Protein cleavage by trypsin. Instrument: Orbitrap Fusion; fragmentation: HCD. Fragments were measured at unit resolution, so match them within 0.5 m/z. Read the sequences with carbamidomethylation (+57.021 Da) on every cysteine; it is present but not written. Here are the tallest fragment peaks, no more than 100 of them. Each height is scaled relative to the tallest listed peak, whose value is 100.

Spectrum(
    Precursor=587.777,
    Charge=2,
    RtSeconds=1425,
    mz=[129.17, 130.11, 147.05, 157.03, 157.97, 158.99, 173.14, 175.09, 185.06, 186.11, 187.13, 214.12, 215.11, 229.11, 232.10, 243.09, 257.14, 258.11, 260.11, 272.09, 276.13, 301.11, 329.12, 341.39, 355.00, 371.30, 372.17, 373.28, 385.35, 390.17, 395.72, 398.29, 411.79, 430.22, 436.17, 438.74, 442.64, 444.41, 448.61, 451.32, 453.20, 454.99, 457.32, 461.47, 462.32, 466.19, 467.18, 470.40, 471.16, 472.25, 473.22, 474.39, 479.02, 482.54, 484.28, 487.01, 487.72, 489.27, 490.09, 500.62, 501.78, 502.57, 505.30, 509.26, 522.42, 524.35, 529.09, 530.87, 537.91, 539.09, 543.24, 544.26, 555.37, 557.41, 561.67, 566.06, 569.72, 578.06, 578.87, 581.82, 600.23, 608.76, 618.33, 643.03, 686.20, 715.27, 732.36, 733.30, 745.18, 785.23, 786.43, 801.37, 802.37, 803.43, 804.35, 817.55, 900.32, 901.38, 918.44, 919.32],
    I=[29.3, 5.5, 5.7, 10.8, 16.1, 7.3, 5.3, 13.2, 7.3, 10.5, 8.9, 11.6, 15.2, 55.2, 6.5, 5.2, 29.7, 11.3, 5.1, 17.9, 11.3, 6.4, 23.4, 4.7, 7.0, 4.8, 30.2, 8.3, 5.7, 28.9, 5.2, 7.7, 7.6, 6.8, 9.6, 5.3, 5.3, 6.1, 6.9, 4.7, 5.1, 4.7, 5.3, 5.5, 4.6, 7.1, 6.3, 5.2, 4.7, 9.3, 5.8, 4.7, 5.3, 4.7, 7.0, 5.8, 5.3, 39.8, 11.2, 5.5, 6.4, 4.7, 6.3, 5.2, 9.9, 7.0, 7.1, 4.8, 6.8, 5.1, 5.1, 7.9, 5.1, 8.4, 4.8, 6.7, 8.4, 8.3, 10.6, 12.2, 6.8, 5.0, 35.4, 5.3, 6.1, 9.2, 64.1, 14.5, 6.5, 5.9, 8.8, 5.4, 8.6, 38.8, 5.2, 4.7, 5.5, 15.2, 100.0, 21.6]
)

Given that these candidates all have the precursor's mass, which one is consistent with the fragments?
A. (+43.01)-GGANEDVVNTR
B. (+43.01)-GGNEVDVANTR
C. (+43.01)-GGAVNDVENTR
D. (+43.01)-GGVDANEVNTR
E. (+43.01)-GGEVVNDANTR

Answer: D

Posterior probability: 0.90
Annotated peaks:
| m/z | ion |
|---|---|
| 157.03 | y1-H2O |
| 157.97 | b2 |
| 175.09 | y1 |
| 229.11 | a3 |
| 257.14 | b3 |
| 276.13 | y2 |
| 372.17 | b4 |
| 373.28 | b4 isotope |
| 390.17 | y3 |
| 472.25 | y4-NH3 |
| 489.27 | y4 |
| 490.09 | y4 isotope |
| 578.87 | precursor-H2O++ |
| 618.33 | y5 |
| 686.20 | b7 |
| 732.36 | y6 |
| 733.30 | y6 isotope |
| 803.43 | y7 |
| 804.35 | y7 isotope |
| 901.38 | y8-NH3 |
| 918.44 | y8 |
| 919.32 | y8 isotope |